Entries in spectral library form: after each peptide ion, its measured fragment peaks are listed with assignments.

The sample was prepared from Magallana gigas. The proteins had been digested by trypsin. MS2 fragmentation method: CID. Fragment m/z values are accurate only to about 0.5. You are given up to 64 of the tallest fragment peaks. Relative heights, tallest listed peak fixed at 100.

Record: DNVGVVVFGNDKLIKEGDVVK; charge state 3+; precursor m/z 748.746
230.08  5 <b2>; 329.12  3 <b3>;
345.34  3 <y3>; 369.23  5 <b4-17>;
386.15  3 <b4>; 468.27  7 <b5-17>;
485.44  6; 565.19  12 <y10(2+)>;
566.26  2; 567.32  8 <b6-17>;
584.40  2 <b6>; 628.33  3;
639.64  10 <y18(3+)>; 643.38  8;
646.48  4 <y6>; 666.45  6;
672.75  18 <y19(3+)>; 679.46  3;
680.33  3; 685.53  5;
699.14  5; 708.20  24 <y13(2+)>;
709.07  3; 710.86  13 <y20(3+)>;
714.58  3; 721.41  2;
730.48  3; 731.52  5;
732.64  4; 734.00  3;
736.04  4 <b14(2+)>; 736.95  6;
737.69  5; 739.25  5;
739.90  5; 774.63  5 <y7>;
775.57  2 <y7 M+1>; 781.53  25 <y14(2+)>;
782.32  20; 788.46  3;
813.52  2; 822.29  4;
831.31  54 <y15(2+)>; 832.18  8;
871.65  3; 872.67  7;
880.55  48 <y16(2+)>; 881.25  67;
887.45  3; 921.33  2;
930.38  16 <y17(2+)>; 931.21  4;
949.97  6; 950.89  13 <b18(2+)>;
951.71  3; 955.59  3;
958.88  100 <y18(2+)>; 959.67  23;
964.83  3; 1000.48  3;
1008.39  13 <y19(2+)>; 1009.18  4;
1070.79  3; 1470.78  2 <b14>
How sure: high

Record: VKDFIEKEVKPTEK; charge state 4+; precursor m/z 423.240
129.06  22 <y1-18>; 147.16  7 <y1>;
228.21  7 <b2>; 235.13  6;
237.69  18 <y4(2+)>; 265.80  7;
288.32  17; 343.31  10 <b3>;
351.43  42 <y6(2+)>; 357.30  5;
365.40  9; 390.19  6;
394.45  5; 400.43  6;
404.18  8; 405.30  13;
406.55  30 <b10(3+)>; 407.42  6;
410.35  9; 411.38  14;
413.68  66; 414.54  55;
416.52  7; 417.17  11;
444.08  6; 450.17  35 <y11(3+)>;
456.35  20; 471.47  7;
474.29  43 <y4>; 475.39  11 <y4 M+1>;
480.03  12 <y8(2+)>; 482.60  26;
485.54  7; 486.47  10 <b8-18(2+)>;
488.52  100 <y12(3+)>; 491.53  10;
495.29  37 <b8(2+)>; 495.99  15;
497.41  10; 503.58  6;
506.51  7; 509.41  10;
515.49  13 <b13(3+)>; 519.13  9;
520.37  12; 521.57  29;
525.38  37; 526.63  8;
531.25  89 <y13(3+)>; 535.61  15;
540.78  8; 541.51  7;
544.31  17 <y9(2+)>; 545.07  23 <b9(2+)>;
601.16  18 <y10(2+)>; 602.40  13;
609.15  18 <b10(2+)>; 614.49  8;
619.44  6; 633.35  7;
655.56  6; 715.51  6;
723.34  7; 732.27  14 <b6 or y12(2+)>
How sure: high